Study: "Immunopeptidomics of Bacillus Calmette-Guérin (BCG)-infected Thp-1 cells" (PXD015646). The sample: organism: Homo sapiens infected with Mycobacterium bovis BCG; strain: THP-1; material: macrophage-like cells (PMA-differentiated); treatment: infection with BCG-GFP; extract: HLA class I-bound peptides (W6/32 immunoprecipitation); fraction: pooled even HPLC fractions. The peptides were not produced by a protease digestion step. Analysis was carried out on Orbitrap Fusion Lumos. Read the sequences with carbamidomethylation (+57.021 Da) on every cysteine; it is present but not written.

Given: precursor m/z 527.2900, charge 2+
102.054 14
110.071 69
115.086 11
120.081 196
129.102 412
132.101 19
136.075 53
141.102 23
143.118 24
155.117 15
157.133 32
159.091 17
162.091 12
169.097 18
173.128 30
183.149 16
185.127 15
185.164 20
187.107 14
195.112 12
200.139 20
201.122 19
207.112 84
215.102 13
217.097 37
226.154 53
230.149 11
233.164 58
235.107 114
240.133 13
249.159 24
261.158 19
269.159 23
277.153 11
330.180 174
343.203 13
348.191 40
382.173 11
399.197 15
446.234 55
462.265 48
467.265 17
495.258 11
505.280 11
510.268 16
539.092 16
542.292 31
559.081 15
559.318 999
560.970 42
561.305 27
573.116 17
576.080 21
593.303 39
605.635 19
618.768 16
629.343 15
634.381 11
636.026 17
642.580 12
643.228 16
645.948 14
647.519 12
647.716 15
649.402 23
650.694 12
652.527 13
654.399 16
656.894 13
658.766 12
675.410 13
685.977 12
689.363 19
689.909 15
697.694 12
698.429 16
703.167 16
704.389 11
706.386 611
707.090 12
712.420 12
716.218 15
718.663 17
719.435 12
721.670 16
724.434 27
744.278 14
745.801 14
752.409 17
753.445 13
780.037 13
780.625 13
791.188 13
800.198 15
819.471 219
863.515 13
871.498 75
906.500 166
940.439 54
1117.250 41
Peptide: FSIFPSSRL (confidence 99%)
Modified residues: none
Elemental formula: C50H76N12O13
Mass error: -0.0 ppm
Share of listed intensity explained: 59%
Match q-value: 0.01
Observed mass: 1052.565 Da
Order not fixed by the main ion series: S6-R8
Fragment ions: 132.101 y1, 462.265 y4, 559.318 y5, 706.386 y6, 819.471 y7, 906.500 y8, 235.107 b2, 348.191 b3, 495.258 b4, 542.292 y5-NH3, 689.363 y6-NH3, 217.097 b2-H2O, 330.180 b3-H2O, 207.112 a2, 467.265 a4, 173.128 int. SI-CO, 201.122 int. SI, 233.164 int. IF-CO, 261.158 int. IF, 120.081 immonium F